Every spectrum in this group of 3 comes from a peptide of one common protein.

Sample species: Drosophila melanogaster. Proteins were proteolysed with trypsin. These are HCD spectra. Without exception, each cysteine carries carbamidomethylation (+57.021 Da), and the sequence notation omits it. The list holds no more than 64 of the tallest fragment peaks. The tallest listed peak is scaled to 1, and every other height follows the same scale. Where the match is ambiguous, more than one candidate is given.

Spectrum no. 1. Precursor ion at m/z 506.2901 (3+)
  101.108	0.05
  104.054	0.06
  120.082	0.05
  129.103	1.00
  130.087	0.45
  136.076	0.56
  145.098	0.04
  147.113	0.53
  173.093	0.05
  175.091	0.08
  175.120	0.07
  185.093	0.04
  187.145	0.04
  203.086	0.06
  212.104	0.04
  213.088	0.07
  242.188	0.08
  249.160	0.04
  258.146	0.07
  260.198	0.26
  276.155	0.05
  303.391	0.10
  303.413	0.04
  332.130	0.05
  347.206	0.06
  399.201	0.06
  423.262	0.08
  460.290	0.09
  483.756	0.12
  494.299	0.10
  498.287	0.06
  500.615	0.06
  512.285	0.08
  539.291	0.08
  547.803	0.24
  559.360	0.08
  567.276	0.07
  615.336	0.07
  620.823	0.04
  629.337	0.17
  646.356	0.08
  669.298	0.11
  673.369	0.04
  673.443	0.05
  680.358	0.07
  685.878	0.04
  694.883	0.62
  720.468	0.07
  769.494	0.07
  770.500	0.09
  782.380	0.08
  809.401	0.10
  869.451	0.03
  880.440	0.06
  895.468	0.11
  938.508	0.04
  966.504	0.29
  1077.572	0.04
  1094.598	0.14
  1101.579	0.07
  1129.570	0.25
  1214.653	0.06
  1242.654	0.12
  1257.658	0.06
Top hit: KPNERGDLIAYLK
Estimated probability: 99%
Peak annotations: 147.11 [y1] | 260.20 [y2] | 423.26 [y3] | 494.30 [y4] | 720.47 [y6] | 646.36 [y11(2+)] | 694.88 [y12(2+)] | 399.20 [b7(2+)] | 512.29 [b9(2+)] | 1094.60 [b10] | 547.80 [b10(2+)] | 1257.66 [b11] | 629.34 [b11(2+)] | 685.88 [b12(2+)] | 129.10 [y1-18] | 130.09 [y1-17] | 242.19 [y2-18] | 1077.57 [b10-17] | 539.29 [b10-17(2+)] | 620.82 [b11-17(2+)] | 101.11 [a1] | 500.62 [precursor-17(3+)] | 212.10 [int PN] | 669.30 [int PNERGD] | 136.08 [Imm-Y]
Probable second peptide in the scan: MAEIMFNR (2+), giving 175.12 [y1] | 203.09 [b2] | 332.13 [b3] | 567.28 [y4] | 680.36 [y5] | 809.40 [y6] | 880.44 [y7]

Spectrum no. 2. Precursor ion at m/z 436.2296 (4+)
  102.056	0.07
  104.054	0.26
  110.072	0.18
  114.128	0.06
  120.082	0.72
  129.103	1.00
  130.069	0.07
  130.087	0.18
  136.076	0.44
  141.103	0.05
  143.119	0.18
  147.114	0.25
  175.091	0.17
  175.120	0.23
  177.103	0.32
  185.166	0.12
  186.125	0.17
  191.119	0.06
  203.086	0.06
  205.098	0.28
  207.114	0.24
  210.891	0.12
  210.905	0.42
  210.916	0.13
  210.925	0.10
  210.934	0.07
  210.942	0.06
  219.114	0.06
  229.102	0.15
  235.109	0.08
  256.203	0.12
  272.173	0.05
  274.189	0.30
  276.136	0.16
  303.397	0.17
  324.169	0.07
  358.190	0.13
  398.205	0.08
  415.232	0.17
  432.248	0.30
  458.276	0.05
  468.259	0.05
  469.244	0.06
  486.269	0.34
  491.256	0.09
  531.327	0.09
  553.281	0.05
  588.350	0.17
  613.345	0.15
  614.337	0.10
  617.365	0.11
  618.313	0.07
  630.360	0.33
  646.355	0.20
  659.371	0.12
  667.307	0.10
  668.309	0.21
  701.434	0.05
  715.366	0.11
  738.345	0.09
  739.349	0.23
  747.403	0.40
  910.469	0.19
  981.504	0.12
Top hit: KTGQAAGFAYTDANKAK
Estimated probability: 99%
Peak annotations: 147.11 [y1] | 531.33 [y5] | 646.36 [y6] | 747.40 [y7] | 910.47 [y8] | 981.50 [y9] | 491.26 [y9(2+)] | 415.23 [b4] | 486.27 [b5] | 129.10 [y1-18] | 130.09 [y1-17] | 398.21 [b4-17] | 468.26 [b5-18] | 469.24 [b5-17] | 458.28 [a5] | 276.14 [int AGF] | 120.08 [Imm-F] | 136.08 [Imm-Y]

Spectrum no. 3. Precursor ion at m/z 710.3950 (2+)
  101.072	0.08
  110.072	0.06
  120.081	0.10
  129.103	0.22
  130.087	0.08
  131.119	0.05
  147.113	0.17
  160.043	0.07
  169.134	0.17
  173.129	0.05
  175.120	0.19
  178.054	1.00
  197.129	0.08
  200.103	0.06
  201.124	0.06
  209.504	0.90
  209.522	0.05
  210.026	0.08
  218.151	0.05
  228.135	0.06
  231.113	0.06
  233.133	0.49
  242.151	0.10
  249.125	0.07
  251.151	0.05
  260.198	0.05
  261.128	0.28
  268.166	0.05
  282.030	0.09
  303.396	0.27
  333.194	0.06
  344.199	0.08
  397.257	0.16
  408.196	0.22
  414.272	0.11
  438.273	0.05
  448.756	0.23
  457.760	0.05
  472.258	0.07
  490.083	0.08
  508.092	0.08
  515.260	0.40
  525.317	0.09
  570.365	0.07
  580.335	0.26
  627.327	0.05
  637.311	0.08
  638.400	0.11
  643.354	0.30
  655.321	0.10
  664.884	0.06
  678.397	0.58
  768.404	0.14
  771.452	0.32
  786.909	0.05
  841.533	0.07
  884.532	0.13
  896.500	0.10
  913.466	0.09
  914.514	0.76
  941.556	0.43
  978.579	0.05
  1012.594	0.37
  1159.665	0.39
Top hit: M(ox)IFAGLKKPNER
Estimated probability: 99%
Peak annotations: 175.12 [y1] | 515.26 [y4] | 643.35 [y5] | 771.45 [y6] | 884.53 [y7] | 941.56 [y8] | 1012.59 [y9] | 1159.67 [y10] | 580.34 [y10(2+)] | 261.13 [b2] | 408.20 [b3] | 197.13 [b2-64] | 344.20 [b3-64] | 472.26 [b5-64] | 841.53 [b8-64] | 233.13 [a2] | 678.40 [precursor-64(2+)] | 242.15 [int AGL] | 120.08 [Imm-F]

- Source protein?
  Cytochrome c-2 (Cyt-c-p, P84029).

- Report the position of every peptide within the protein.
  KTGQAAGFAYTDANKAK (44-60), MIFAGLKKPNER (85-96), KPNERGDLIAYLK (92-104).

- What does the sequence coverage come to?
  The covered part amounts to 37 of 108 residues (34%).